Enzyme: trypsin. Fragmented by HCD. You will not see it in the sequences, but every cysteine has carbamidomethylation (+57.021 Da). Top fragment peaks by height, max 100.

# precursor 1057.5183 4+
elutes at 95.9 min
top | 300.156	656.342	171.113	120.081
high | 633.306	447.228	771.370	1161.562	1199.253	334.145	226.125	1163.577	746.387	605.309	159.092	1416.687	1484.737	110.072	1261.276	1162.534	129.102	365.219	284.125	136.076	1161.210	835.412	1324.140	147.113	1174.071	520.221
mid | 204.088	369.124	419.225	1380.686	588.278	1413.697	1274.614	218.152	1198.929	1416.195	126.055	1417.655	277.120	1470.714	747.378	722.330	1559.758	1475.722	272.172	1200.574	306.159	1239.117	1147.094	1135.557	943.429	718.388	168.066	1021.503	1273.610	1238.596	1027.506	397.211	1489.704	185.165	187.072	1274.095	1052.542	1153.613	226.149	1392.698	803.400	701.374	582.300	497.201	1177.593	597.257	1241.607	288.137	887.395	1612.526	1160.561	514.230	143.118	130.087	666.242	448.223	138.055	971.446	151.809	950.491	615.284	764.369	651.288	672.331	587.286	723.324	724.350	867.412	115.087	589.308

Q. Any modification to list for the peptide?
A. Yes. Present: deamidation on N32.

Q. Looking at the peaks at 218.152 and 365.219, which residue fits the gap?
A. It works out to 147.067, which fits phenylalanine (F) (residue mass 147.068).

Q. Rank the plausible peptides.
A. LGEFWLGNDNIHALTAQGTSELRVDLVDFEDN[Deamidated]YQFAK (probable)

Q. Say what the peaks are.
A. immonium H at 110.072; immonium F at 120.081; y1-H2O at 129.102; y1-NH3 at 130.087; immonium Y at 136.076; a2 at 143.118; y1 at 147.113; immonium W at 159.092; b2 at 171.113; internal GE at 187.072; y2 at 218.152; internal EF at 277.120; b3 at 300.156; y3 at 365.219; b4 at 447.228; internal GEFW at 520.221; a5 at 605.309; b5-H2O at 615.284; b5 at 633.306; y5 at 656.342; b6 at 746.387; y6 at 771.370; b7 at 803.400; y31^3 at 1161.210; y20^2 at 1174.071; y32^3 at 1198.929; y32^3 isotope at 1199.253; b11-H2O at 1241.607; y22^2 at 1273.610; y23^2 at 1324.140; y24^2 at 1380.686; y25^2 at 1416.195; y25^2 isotope at 1416.687; y26-H2O^2 at 1475.722; y26^2 at 1484.737; y12 at 1489.704

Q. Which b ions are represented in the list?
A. b2, b3, b4, b5, b6 and b7.

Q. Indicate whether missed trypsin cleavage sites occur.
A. Yes, 1: after R23.

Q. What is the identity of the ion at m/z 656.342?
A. That peak, m/z 656.342, is y5: the last 5 residues (YQFAK), charge 1+.

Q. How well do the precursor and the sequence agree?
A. The error is +4.9 ppm relative to the theoretical m/z of 1057.5131.